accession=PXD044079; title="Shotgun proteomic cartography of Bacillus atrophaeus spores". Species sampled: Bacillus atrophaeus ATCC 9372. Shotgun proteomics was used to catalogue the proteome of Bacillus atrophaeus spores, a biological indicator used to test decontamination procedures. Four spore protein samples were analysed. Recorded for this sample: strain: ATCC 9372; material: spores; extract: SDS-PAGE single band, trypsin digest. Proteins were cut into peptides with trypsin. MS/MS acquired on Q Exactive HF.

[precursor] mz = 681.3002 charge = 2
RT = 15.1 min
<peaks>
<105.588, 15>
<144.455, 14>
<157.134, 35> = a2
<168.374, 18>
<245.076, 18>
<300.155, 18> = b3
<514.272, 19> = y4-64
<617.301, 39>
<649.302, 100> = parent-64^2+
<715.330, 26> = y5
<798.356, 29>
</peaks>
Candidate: ALDEAM[+15.9949]HQM[+15.9949]QR
Reliability: 60%
Other possibilities: none in contention